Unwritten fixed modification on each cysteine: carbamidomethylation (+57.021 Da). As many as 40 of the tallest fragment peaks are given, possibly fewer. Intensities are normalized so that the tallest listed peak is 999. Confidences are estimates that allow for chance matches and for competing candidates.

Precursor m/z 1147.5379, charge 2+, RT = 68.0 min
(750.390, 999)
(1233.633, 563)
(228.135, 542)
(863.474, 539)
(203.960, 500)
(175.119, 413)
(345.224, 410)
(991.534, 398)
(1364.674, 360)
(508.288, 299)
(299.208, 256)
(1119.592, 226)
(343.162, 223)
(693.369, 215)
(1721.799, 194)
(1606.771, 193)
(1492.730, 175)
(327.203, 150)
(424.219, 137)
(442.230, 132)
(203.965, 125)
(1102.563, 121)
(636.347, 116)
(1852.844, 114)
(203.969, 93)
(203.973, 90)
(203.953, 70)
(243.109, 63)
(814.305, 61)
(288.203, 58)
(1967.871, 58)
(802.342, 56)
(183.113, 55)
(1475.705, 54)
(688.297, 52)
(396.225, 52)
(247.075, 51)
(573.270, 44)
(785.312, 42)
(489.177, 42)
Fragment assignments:
y1	175.119
y2	288.203
y3	345.224
y4	508.288
y5	636.347
y6	693.369
y7	750.390
y8	863.474
y9	991.534
y10	1119.592
y11	1233.633
y12	1364.674
y13	1492.730
y14	1606.771
y15	1721.799
y16	1852.844
y17	1967.871
b3	228.135
b4	327.203
b5	442.230
b6	573.270
b7	688.297
b8	802.342
y10-NH3	1102.563
y13-NH3	1475.705
b5-H2O	424.219
b8-NH3	785.312
a4	299.208
internal-NQ	243.109
internal-DM	247.075
internal-GAVD	343.162
internal-MDNQ	489.177
Proposed peptide: VGAVDMDNQMNQQLGGQYGIR, probability 99%
Modified residues: none
Theoretical neutral mass: 2293.0579 Da
Error: +1.4 ppm
Backbone bonds with an ion: 18 of 20
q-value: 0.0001
Neutral mass: 2293.061 Da
Stretches of unproven order: V1-A3

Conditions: Proteolysis: trypsin. Instrument = Q Exactive.